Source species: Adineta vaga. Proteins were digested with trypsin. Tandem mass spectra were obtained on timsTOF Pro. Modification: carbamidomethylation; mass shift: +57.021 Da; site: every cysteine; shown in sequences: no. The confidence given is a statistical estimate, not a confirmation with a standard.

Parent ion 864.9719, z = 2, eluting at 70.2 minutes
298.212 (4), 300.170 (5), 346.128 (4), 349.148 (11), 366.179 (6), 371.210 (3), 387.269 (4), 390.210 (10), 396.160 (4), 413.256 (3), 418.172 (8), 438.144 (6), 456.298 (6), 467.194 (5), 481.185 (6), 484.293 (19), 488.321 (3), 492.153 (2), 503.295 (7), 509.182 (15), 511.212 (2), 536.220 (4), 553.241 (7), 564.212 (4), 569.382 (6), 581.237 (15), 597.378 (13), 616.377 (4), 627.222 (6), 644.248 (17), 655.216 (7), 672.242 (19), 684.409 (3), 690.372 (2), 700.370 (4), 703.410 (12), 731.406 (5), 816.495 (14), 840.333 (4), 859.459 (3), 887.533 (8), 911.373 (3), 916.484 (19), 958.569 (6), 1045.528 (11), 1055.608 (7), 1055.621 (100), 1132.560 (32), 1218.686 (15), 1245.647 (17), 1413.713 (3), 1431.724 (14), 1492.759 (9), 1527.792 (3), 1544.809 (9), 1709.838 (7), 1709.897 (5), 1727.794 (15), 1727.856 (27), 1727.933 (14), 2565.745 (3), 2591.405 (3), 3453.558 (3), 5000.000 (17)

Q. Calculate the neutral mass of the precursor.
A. The neutral mass is 1727.929 Da, from (m/z − 1.00728) × 2.

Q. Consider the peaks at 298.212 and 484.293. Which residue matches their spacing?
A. For a gap of 186.081, the match is tryptophan (W), with residue mass 186.079.

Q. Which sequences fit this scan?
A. {"IALWLSEGQNETVIR": 0.99}

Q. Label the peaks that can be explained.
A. 298.212 b3 | 371.210 int. ALW | 387.269 y3 | 413.256 int. LWL | 456.298 a4 | 484.293 b4 | 488.321 y4 | 569.382 a5 | 597.378 b5 | 684.409 b6 | 731.406 y6 | 859.459 y7 | 916.484 y8 | 1045.528 y9 | 1132.560 y10 | 1245.647 y11 | 1413.713 y12-18 | 1431.724 y12 | 1527.792 y13-17 | 1544.809 y13
Probable co-eluting peptide: YANCYPAALSLIASGR/2 at m/z 863.94, with 349.148 b3 | 390.210 y4 | 503.295 y5 | 509.182 b4 | 616.377 y6 | 672.242 b5 | 703.410 y7 | 816.495 y8 | 840.333 b7 | 887.533 y9 | 911.373 b8 | 958.569 y10 | 1055.621 y11 | 1218.686 y12 | 1492.759 y14